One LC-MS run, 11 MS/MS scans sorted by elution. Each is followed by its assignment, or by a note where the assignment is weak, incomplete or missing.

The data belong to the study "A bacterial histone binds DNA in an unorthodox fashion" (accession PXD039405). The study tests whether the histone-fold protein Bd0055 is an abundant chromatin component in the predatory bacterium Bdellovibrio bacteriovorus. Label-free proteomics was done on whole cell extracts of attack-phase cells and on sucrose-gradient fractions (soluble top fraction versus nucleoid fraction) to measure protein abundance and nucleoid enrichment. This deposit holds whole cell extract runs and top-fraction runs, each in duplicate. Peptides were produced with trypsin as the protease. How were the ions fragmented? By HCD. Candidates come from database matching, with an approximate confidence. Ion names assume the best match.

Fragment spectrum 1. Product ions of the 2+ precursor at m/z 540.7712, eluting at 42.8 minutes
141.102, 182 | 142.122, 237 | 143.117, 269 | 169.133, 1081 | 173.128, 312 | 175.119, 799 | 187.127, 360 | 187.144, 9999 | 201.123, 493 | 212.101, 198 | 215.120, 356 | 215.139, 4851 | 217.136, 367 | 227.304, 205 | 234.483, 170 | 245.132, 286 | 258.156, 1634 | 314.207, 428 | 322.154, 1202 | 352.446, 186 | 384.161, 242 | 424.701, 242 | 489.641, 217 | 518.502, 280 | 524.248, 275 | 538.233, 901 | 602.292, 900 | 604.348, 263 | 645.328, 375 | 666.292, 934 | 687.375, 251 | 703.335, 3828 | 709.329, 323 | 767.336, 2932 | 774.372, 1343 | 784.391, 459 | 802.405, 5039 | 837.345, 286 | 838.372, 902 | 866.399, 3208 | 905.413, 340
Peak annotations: 175.119: y1 +R | 322.154: y2 +M[Oxidation] | 538.233: y4 +TD | 666.292: y5 +Q | 767.336: y6 +T | 866.399: y7 +V | 215.139: b2 +TI | 314.207: b3 +V | 258.156: y2-CH4SO | 602.292: y5-CH4SO | 703.335: y6-CH4SO | 802.405: y7-CH4SO | 424.701: y7-H2O++ | 187.144: a2 | 173.128: internal-VT-CO | 201.123: internal-VT
Candidate: TIVTQTDM[Oxidation]R, 0.99
Formula: C43H77N13O17S
Theoretical neutral mass: 1079.5281 Da
Cleavages seen: 6 of 8
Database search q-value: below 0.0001
Taxon: Bdellovibrio bacteriovorus

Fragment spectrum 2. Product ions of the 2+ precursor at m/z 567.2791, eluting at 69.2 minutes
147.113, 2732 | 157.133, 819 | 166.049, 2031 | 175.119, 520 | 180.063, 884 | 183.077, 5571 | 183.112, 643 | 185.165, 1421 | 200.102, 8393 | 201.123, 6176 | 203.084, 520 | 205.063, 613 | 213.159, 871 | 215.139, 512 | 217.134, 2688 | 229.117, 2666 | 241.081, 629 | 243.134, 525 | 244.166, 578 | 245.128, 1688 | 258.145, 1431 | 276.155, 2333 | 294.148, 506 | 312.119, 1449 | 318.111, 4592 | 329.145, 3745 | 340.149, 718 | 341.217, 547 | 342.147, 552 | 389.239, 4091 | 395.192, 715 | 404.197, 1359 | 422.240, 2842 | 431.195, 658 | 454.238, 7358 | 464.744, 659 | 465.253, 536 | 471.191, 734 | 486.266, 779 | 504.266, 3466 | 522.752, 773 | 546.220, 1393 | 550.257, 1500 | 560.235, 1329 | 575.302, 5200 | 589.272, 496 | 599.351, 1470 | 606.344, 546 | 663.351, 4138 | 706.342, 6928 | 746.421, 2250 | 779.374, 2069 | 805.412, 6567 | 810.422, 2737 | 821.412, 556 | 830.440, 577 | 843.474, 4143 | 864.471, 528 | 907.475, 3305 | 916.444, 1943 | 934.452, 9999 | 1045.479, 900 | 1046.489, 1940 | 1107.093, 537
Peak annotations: 147.113: y1 +K | 276.155: y2 +E | 389.239: y3 +L | 504.266: y4 +D | 575.302: y5 +A | 706.342: y6 +M | 805.412: y7 +V | 934.452: y8 +E | 200.102: b2 +AQ | 329.145: b3 +E | 258.145: y2-H2O | 916.444: y8-H2O | 1045.479: y9-NH3 | 522.752: y9-H2O++ | 183.077: b2-NH3 | 312.119: b3-NH3 | 201.123: internal-EV-CO | 203.084: internal-MA | 215.139: internal-LE-CO | 229.117: internal-EV | 243.134: internal-LE | 318.111: internal-MAD | 431.195: internal-EVMA
Candidate: AQEVMADLEK, 0.99
Formula: C47H80N12O18S
Theoretical neutral mass: 1132.5434 Da
Cleavages seen: 8 of 9
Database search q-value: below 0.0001
Taxon: Bdellovibrio bacteriovorus

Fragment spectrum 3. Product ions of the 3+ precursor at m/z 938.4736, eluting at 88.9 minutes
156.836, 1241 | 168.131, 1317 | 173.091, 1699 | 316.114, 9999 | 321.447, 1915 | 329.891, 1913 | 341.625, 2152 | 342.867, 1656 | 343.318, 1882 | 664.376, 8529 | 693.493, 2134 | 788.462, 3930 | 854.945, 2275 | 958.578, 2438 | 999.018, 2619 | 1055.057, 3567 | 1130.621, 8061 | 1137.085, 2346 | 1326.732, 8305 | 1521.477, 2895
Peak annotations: 788.462: y7 | 958.578: y9 +GL | 1130.621: y11 +GD | 1326.732: y13 +PV | 316.114: b3 +AED | 173.091: a2
Candidate: AEDINYINAHGTSTPVGDGLETAAIKR, 0.60

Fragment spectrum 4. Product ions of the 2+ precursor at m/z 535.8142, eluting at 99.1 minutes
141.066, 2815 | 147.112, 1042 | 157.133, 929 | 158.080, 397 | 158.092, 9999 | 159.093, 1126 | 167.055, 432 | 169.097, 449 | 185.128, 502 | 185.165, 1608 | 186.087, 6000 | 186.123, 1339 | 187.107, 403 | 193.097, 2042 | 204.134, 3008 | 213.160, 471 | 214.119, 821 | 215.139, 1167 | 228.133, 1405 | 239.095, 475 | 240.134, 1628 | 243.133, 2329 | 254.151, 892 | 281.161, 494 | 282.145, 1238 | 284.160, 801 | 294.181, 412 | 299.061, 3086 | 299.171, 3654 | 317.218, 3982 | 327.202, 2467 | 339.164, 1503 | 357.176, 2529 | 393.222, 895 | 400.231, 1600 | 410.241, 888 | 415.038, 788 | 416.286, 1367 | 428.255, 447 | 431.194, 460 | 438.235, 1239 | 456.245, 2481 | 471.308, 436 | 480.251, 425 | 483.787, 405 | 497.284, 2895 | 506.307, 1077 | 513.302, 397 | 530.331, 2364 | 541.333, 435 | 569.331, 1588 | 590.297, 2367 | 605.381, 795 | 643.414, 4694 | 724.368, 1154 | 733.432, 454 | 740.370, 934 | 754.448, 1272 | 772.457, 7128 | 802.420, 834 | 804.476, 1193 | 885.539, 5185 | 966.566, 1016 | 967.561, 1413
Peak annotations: 147.112: y1 +K | 204.134: y2 +G | 317.218: y3 +L | 416.286: y4 +V | 530.331: y5 +N | 643.414: y6 +I | 772.457: y7 +E | 885.539: y8 +L | 186.087: b2 +NA | 299.171: b3 +L | 186.123: y2-H2O | 187.107: y2-NH3 | 513.302: y5-NH3 | 754.448: y7-H2O | 281.161: b3-H2O | 282.145: b3-NH3 | 158.092: a2 | 157.133: internal-AL-CO | 185.128: internal-AL | 185.165: internal-VL-CO | 213.160: internal-VL | 214.119: internal-NV | 215.139: internal-LE-CO | 228.133: internal-IN | 243.133: internal-LE | 327.202: internal-INV | 339.164: internal-EIN-H2O | 357.176: internal-EIN | 456.245: internal-EINV
Candidate: NALEINVLGK, 0.99
Formula: C47H83N13O15
Theoretical neutral mass: 1069.6132 Da
Cleavages seen: 8 of 9
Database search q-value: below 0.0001

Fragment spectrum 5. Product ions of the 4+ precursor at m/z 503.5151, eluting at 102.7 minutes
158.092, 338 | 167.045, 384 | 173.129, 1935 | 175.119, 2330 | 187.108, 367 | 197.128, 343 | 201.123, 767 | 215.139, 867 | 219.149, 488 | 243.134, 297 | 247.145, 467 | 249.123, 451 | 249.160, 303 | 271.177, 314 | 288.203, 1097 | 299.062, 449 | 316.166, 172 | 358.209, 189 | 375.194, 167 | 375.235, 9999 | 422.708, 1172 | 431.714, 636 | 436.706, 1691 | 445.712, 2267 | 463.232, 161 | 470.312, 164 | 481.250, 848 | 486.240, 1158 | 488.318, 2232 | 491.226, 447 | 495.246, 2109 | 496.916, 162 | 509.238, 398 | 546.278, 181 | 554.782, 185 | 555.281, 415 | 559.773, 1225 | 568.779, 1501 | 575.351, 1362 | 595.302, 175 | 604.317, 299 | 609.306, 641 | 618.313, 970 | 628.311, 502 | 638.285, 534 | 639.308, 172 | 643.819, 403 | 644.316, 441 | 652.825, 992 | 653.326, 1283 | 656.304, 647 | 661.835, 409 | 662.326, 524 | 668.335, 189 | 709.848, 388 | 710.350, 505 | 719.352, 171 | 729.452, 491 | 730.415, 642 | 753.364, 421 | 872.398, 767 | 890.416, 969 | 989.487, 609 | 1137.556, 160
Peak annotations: 175.119: y1 +R | 288.203: y2 +I | 375.235: y3 +S | 488.318: y4 +L | 575.351: y5 +S | 243.134: b2 +EL | 509.238: b4 +EH | 656.304: b5 +F | 753.364: b6 +P | 890.416: b7 +H | 445.712: b7++ | 989.487: b8 +V | 495.246: b8++ | 568.779: b9++ +F | 618.313: b10++ +V | 661.835: b11++ +S | 546.278: b14+++ +NSL | 158.092: y1-NH3 | 271.177: y2-NH3 | 358.209: y3-NH3 | 470.312: y4-H2O | 491.226: b4-H2O | 872.398: b7-H2O | 436.706: b7-H2O++ | 486.240: b8-H2O++ | 559.773: b9-H2O++ | 609.306: b10-H2O++ | 652.825: b11-H2O++ | 709.848: b12-H2O++ | 215.139: a2 | 628.311: a5 | 173.129: internal-SL-CO | 187.108: internal-VS | 201.123: internal-SL | 219.149: internal-VF-CO | 247.145: internal-VF | 653.326: b11-H2O++ isotope | 710.350: b12-H2O++ isotope
Candidate: ELEHFPHVFVSNSLSIR, 0.99
Formula: C92H139N25O26
Theoretical neutral mass: 2010.0323 Da
Cleavages seen: 14 of 16
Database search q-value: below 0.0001
Taxon: Bdellovibrio bacteriovorus

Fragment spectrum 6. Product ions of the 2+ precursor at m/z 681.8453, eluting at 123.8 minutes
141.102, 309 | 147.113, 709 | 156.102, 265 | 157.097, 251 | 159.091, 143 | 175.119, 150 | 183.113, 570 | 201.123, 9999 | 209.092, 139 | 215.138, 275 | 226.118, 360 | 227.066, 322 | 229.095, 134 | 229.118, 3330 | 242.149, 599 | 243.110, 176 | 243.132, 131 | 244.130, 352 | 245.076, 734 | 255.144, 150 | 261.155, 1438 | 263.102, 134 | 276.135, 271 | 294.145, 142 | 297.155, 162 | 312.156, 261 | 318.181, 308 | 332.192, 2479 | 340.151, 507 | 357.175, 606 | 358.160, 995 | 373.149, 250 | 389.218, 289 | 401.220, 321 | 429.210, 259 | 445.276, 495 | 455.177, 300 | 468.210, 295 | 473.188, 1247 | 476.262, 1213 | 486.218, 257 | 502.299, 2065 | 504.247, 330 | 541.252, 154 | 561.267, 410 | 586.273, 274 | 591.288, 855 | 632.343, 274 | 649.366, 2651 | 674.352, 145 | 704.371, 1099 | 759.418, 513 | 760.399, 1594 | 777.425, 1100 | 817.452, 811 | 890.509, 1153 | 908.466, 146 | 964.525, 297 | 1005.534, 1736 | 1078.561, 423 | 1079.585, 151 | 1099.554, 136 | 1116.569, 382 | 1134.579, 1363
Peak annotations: 147.113: y1 +K | 261.155: y2 +N | 332.192: y3 +A | 445.276: y4 +I | 502.299: y5 +G | 649.366: y6 +F | 777.425: y7 +Q | 389.218: y7++ | 890.509: y8 +L | 1005.534: y9 +D | 1134.579: y10 +E | 229.118: b2 +DL | 358.160: b3 +E | 473.188: b4 +D | 586.273: b5 +L | 244.130: y2-NH3 | 632.343: y6-NH3 | 760.399: y7-NH3 | 1116.569: y10-H2O | 340.151: b3-H2O | 455.177: b4-H2O | 201.123: a2 | 215.138: internal-LE-CO | 227.066: internal-ED-H2O | 242.149: internal-LQ | 243.132: internal-LE | 245.076: internal-ED | 276.135: internal-QF | 318.181: internal-FGI | 357.175: internal-DLQ | 486.218: internal-EDLQ | 504.247: internal-DLQF
Candidate: DLEDLQFGIANK, 0.90
Formula: C60H95N15O21
Theoretical neutral mass: 1361.6827 Da
Cleavages seen: 10 of 11
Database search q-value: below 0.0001
Taxon: Bdellovibrio bacteriovorus

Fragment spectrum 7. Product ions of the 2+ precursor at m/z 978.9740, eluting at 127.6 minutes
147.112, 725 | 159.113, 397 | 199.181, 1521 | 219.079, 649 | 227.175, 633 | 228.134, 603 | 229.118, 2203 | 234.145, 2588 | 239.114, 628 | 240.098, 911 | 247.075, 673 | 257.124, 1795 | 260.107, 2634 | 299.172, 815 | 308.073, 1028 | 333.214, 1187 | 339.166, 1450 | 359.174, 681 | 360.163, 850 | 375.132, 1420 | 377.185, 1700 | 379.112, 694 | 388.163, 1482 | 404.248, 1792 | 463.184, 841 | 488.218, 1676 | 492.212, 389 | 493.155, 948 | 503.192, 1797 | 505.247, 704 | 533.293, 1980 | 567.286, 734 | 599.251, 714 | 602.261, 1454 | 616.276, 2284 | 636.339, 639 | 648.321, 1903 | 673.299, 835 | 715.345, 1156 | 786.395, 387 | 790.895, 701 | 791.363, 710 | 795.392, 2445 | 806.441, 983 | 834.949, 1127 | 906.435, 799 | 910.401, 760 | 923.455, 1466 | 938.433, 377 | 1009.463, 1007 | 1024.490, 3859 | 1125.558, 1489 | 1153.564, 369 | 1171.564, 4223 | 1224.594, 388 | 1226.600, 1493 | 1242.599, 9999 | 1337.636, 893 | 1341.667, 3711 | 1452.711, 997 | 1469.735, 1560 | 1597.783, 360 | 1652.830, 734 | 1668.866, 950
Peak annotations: 147.112: y1 +K | 234.145: y2 +S | 333.214: y3 +V | 404.248: y4 +A | 533.293: y5 +E | 648.321: y6 +D | 795.392: y7 +F | 923.455: y8 +Q | 1024.490: y9 +T | 1171.564: y10 +F | 1242.599: y11 +A | 1341.667: y12 +V | 1469.735: y13 +Q | 1597.783: y14 +Q | 229.118: b2 +ID | 360.163: b3 +M | 488.218: b4 +Q | 616.276: b5 +Q | 715.345: b6 +V | 1153.564: y10-H2O | 1224.594: y11-H2O | 1452.711: y13-NH3 | 599.251: b5-NH3 | 219.079: internal-DM-CO | 228.134: internal-QV | 247.075: internal-DM | 257.124: internal-QQ | 260.107: internal-MQ | 299.172: internal-QVA | 359.174: internal-FTQ-H2O | 375.132: internal-DMQ | 377.185: internal-FTQ | 388.163: internal-MQQ | 463.184: internal-FDEA | 492.212: internal-TQFD | 503.192: internal-DMQQ
Candidate: IDMQQVAFTQFDEAVSK, 0.99
Formula: C86H133N21O29S
Theoretical neutral mass: 1955.9299 Da
Cleavages seen: 15 of 16
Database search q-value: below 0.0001
Taxon: Bdellovibrio bacteriovorus

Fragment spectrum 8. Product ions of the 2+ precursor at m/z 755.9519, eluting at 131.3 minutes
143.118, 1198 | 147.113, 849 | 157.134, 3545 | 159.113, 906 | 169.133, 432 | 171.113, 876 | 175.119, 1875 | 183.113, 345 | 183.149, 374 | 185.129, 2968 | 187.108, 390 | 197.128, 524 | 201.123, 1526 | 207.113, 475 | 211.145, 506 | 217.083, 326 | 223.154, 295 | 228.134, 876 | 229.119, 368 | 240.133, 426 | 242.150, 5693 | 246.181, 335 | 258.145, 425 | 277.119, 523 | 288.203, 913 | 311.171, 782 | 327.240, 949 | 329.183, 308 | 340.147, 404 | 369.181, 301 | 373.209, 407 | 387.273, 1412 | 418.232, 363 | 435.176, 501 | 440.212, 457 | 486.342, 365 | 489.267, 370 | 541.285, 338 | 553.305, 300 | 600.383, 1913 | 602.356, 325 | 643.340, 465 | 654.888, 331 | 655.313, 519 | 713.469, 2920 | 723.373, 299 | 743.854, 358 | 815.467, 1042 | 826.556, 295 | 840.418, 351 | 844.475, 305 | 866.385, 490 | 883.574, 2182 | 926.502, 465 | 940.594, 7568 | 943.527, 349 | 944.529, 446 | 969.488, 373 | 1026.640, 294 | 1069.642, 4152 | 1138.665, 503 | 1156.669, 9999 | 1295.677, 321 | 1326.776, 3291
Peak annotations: 175.119: y1 +R | 288.203: y2 +L | 387.273: y3 +V | 486.342: y4 +V | 600.383: y5 +N | 713.469: y6 +L | 826.556: y7 +L | 883.574: y8 +G | 940.594: y9 +G | 1069.642: y10 +E | 1156.669: y11 +S | 1326.776: y13 +GL | 185.129: b2 +AI | 242.150: b3 +G | 1138.665: y11-H2O | 654.888: y13-H2O++ | 553.305: b6-H2O | 157.134: a2 | 143.118: internal-IG-CO | 171.113: internal-IG | 183.113: internal-LS-H2O | 201.123: internal-LS | 217.083: internal-SE | 228.134: internal-LN | 240.133: internal-GLS-H2O | 258.145: internal-GLS
Candidate: AIGLSEGGLLNVVLR, 0.99
Formula: C67H119N19O20
Theoretical neutral mass: 1509.8879 Da
Cleavages seen: 13 of 14
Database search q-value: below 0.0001
Taxon: Bdellovibrio bacteriovorus

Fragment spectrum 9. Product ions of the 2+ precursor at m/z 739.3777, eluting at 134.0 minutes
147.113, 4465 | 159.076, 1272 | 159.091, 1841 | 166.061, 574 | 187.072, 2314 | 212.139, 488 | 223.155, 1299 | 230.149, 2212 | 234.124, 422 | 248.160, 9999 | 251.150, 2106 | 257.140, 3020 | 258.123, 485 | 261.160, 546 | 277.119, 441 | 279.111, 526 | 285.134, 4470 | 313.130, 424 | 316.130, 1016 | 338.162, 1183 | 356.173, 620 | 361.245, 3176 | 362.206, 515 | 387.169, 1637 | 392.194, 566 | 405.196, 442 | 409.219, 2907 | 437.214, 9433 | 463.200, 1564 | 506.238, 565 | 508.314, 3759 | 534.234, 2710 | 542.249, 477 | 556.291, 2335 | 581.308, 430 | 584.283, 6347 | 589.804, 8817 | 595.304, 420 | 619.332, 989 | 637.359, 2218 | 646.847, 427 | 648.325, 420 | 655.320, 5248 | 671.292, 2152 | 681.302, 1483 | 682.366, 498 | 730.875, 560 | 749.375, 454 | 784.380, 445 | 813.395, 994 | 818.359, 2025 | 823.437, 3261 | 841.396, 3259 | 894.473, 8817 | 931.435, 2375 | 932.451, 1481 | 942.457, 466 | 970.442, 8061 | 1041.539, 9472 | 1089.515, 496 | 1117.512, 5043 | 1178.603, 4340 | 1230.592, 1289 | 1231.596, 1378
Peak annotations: 147.113: y1 +K | 248.160: y2 +T | 361.245: y3 +L | 508.314: y4 +F | 637.359: y5 +E | 823.437: y6 +W | 894.473: y7 +A | 1041.539: y8 +F | 1178.603: y9 +H | 589.804: y9++ | 187.072: b2 +DA | 437.214: b4 +IH | 584.283: b5 +F | 655.320: b6 +A | 841.396: b7 +W | 970.442: b8 +E | 1117.512: b9 +F | 1230.592: b10 +L | 230.149: y2-H2O | 159.076: a2 | 409.219: a4 | 556.291: a5 | 1089.515: a9 | 223.155: internal-IH-CO | 251.150: internal-IH | 257.140: internal-HF-CO | 258.123: internal-AW | 261.160: internal-FL | 277.119: internal-EF | 285.134: internal-HF | 316.130: internal-WE | 356.173: internal-HFA | 362.206: internal-FLT | 387.169: internal-AWE | 463.200: internal-WEF | 534.234: internal-FAWE | 542.249: internal-HFAW | 159.091: immonium W | 1231.596: b10 isotope
Candidate: DAIHFAWEFLTK, 0.99
Formula: C72H100N16O18
Theoretical neutral mass: 1476.7402 Da
Cleavages seen: 10 of 11
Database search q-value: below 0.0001
Taxon: Bdellovibrio bacteriovorus

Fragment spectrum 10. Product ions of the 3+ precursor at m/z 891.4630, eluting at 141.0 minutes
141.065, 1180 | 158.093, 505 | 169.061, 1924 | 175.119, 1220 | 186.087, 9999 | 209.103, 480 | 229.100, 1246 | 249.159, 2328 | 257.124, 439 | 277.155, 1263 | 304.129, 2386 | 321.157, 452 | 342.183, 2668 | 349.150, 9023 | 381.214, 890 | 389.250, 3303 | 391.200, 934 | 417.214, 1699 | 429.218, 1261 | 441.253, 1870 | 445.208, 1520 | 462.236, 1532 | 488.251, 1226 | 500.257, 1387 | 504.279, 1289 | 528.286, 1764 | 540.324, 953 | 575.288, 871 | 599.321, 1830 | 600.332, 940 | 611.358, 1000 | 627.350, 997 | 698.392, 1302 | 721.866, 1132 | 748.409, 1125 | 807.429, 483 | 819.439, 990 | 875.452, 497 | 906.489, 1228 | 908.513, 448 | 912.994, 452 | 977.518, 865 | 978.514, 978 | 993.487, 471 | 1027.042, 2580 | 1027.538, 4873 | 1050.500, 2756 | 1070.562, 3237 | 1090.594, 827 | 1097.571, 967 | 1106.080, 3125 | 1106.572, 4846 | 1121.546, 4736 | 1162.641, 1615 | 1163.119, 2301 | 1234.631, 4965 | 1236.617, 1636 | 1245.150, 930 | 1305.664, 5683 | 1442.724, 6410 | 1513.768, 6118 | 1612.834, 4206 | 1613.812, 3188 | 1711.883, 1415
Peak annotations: 175.119: y1 +R | 389.250: y3 +IT | 504.279: y4 +D | 748.409: y6 +MI | 993.487: y8 +NM | 1050.500: y9 +G | 1121.546: y10 +A | 1234.631: y11 +L | 1305.664: y12 +A | 1442.724: y13 +H | 721.866: y13++ | 1513.768: y14 +A | 1612.834: y15 +V | 1711.883: y16 +V | 912.994: y17++ +L | 978.514: y18++ +M | 1027.042: y19++ +P | 1070.562: y20++ +S | 1106.080: y21++ +A | 186.087: b2 +AN | 349.150: b3 +Y | 462.236: b4 +L | 600.332: y5-NH3 | 1097.571: y21-NH3++ | 169.061: b2-NH3 | 445.208: b4-NH3 | 158.093: a2 | 321.157: a3 | 209.103: internal-AH | 229.100: internal-PM | 249.159: internal-YL-CO | 277.155: internal-YL | 342.183: internal-PML | 391.200: internal-NYL | 429.218: internal-SPML | 441.253: internal-PMLV | 540.324: internal-PMLVV | 611.358: internal-PMLVVA | 1027.538: y19++ isotope | 1106.572: y21++ isotope
Candidate: ANYLASPMLVVAHALAGNMMIDITR, 0.99
Formula: C117H194N32O33S3
Theoretical neutral mass: 2671.3648 Da
Cleavages seen: 20 of 24
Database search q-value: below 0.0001
Taxon: Bdellovibrio bacteriovorus

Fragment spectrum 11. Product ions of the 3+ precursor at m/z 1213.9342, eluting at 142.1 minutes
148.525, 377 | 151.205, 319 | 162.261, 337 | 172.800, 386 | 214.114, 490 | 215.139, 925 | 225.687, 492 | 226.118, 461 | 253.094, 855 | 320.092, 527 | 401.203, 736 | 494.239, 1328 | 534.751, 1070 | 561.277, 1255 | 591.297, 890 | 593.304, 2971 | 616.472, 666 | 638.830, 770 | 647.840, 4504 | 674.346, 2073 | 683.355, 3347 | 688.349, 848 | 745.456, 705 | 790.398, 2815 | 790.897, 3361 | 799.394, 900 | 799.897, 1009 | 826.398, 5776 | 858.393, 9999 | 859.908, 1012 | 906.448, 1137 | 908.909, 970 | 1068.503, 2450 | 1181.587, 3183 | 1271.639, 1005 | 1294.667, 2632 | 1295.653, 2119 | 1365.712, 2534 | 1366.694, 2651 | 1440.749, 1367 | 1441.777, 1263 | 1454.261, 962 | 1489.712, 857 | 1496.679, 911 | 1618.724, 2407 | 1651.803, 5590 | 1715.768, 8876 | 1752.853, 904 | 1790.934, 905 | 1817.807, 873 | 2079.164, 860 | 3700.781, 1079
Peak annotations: 561.277: y5 | 906.448: y8 +M[Oxidation]VV | 1618.724: y15 | 1715.768: y16 +P | 858.393: y16++ | 908.909: y17++ +T | 253.094: b2 +DH | 494.239: b5 +GAL | 593.304: b6 +V | 1068.503: b11 | 534.751: b11++ | 1181.587: b12 +L | 591.297: b12++ | 1294.667: b13 +L | 647.840: b13++ | 1365.712: b14 +A | 683.355: b14++ | 799.394: b16++ +MT | 826.398: y16-CH4SO++ | 638.830: b13-H2O++ | 674.346: b14-H2O++ | 790.398: b16-H2O++ | 215.139: internal-TL | 790.897: b16-H2O++ isotope | 799.897: b16++ isotope
Candidate: DHGALVTASTDLLAMTLLTPPGEWGADM[Oxidation]VVGNSQR, 0.90
Formula: C156H251N43O53S2
Theoretical neutral mass: 3638.7709 Da
Cleavages seen: 13 of 34
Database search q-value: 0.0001
Taxon: Bdellovibrio bacteriovorus